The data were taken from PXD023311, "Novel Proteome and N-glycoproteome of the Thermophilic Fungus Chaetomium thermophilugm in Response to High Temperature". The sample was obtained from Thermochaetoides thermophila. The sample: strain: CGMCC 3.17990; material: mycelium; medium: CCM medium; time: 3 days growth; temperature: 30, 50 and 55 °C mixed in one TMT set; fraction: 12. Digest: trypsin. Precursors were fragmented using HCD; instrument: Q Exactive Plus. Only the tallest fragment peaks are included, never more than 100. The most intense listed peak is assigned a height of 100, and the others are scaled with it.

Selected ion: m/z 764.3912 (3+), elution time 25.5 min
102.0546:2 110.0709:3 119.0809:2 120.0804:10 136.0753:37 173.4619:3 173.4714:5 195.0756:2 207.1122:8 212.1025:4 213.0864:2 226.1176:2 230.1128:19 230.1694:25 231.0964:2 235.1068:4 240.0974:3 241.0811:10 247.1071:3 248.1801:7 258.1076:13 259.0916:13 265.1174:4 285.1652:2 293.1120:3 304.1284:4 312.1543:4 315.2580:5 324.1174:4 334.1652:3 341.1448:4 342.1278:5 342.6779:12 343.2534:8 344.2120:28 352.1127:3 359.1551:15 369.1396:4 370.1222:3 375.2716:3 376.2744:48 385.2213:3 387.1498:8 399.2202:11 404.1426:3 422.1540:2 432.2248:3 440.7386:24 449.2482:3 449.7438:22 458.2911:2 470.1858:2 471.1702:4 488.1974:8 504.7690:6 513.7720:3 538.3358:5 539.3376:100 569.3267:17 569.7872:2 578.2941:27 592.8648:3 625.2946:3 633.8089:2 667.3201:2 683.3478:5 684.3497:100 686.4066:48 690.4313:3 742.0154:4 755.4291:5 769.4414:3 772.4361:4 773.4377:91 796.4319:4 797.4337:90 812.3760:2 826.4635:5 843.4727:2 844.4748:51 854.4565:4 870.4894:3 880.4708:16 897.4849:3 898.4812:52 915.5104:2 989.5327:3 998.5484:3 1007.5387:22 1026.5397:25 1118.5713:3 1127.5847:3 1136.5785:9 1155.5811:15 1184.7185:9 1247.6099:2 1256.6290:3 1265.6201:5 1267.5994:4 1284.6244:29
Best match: [+229.1629]-NPQDITQEEYASFYK[+229.1629], probability 99%
PTMs: a TMT 6/10/11-plex tag on the N-terminus and a TMT 6/10/11-plex tag on K15; Formula: C98[13C]8H157N21[15N]2O33; Mass error: -0.2 ppm; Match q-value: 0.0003; Protein: Heat shock protein hsp90-like protein (CTHT_0068330, G0SH15); Order taken from the database: P2-Q3
Annotated peaks: 376.2744 is y1; 539.3376 is y2; 686.4066 is y3; 773.4377 is y4; 844.4748 is y5; 1007.5387 is y6; 1136.5785 is y7; 1265.6201 is y8; 344.2120 is b1; 569.3267 is b3; 684.3497 is b4; 797.4337 is b5; 898.4812 is b6; 1026.5397 is b7; 1155.5811 is b8; 1284.6244 is b9; 755.4291 is y4-H2O; 826.4635 is y5-H2O; 989.5327 is y6-H2O; 1118.5713 is y7-H2O; 1247.6099 is y8-H2O; 667.3201 is b4-NH3; 880.4708 is b6-H2O; 1267.5994 is b9-NH3; 769.4414 is a5; 870.4894 is a6; 998.5484 is a7; 1127.5847 is a8; 1256.6290 is a9; 207.1122 is internal YA-CO; 212.1025 is internal TQ-H2O; 226.1176 is internal PQ; 230.1128 is internal TQ; 231.0964 is internal EE-CO; 235.1068 is internal YA; 240.0974 is internal QE-H2O; 241.0811 is internal EE-H2O; 258.1076 is internal QE; 259.0916 is internal EE; 265.1174 is internal EY-CO; 293.1120 is internal EY; 341.1448 is internal PQD; 359.1551 is internal TQE; 369.1396 is internal QEE-H2O; 387.1498 is internal QEE; 404.1426 is internal EEY-H2O; 422.1540 is internal EEY; 488.1974 is internal TQEE; 102.0546 is imm(E); 120.0804 is imm(F); 136.0753 is imm(Y); 230.1694 is cleaved tag